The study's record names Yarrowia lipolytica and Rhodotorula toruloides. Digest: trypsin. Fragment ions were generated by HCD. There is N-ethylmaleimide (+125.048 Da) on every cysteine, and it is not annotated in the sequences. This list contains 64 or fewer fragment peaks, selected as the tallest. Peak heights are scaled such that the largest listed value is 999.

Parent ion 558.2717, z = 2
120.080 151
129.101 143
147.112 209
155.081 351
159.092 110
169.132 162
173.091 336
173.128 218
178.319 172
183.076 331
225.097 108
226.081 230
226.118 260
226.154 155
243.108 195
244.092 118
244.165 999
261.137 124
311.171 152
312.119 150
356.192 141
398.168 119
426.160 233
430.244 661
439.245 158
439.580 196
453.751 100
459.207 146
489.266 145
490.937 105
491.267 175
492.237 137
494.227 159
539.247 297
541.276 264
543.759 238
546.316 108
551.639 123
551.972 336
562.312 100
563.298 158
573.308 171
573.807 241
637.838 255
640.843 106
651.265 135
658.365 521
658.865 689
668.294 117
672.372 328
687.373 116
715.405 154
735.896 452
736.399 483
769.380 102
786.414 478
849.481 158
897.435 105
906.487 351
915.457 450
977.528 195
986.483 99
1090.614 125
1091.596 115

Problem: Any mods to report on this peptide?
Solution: No modifications to list.

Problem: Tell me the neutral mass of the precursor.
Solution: The value is 1114.529 Da, the product of (m/z − 1.00728) and 2.

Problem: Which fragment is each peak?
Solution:
y1-H2O+ 129.101
y1+ 147.112
imm. W 159.092
a2+ 173.091
b2-H2O+ 183.076
y2-H2O+ 226.154
y2+ 244.165
b3-H2O+ 312.119
b4-H2O+ 426.160
y3+ 430.244
b5-H2O+ 539.247
y4-H2O+ 541.276
b6-H2O+ 668.294
y5+ 672.372
y6-NH3+ 769.380
y6+ 786.414
y7+ 915.457

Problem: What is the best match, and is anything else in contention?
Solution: EAENIEWPK
Match probability: 99%

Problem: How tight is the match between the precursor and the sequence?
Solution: Theoretical m/z = 558.2720, thus error = -0.6 ppm.